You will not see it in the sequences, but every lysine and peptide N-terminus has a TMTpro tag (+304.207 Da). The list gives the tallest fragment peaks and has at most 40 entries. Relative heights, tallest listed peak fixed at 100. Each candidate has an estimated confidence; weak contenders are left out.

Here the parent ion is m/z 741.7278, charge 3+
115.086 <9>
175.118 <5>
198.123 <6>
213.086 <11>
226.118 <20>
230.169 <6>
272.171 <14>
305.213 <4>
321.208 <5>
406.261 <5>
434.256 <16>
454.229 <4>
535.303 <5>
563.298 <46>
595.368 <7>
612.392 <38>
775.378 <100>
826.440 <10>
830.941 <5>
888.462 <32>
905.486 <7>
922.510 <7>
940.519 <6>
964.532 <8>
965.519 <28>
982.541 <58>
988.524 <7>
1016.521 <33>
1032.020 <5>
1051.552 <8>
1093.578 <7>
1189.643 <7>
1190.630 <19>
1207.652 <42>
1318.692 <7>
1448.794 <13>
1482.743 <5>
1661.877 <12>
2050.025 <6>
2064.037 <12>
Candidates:
1) EEPDLQPQPASDALRPR (0.99)
Calculated monoisotopic mass: 2222.1616 Da; Organism: Mus musculus; Precursor neutral mass: 2222.162 Da; Order taken from the database: P3-D4, P7-Q8, P9-D12, A13-R15
Fragment annotation: 175.118 y1 | 272.171 y2 | 612.392 y5 | 982.541 y9 | 1207.652 y11 | 1448.794 y13 | 830.941 y15^2+ | 434.256 b1 | 563.298 b2 | 775.378 b4 | 888.462 b5 | 1016.521 b6 | 595.368 y5-17 | 964.532 y9-18 | 965.519 y9-17 | 1093.578 y10-17 | 1189.643 y11-18 | 1190.630 y11-17 | 1318.692 y12-17 | 406.261 a1 | 535.303 a2 | 988.524 a6 | 198.123 internal-QP-28 | 213.086 internal-PD | 226.118 internal-QP | 454.229 internal-PDLQ | 305.213 whole tag

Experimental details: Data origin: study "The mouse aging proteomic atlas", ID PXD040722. The sample was sourced from Mus musculus. Sample conditions: strain: C57BL/6J; genotype: wild type; mixed in run: ages 6, 15, 24 and 30 months. The digest was prepared with trypsin. Data were collected on Orbitrap Fusion Lumos.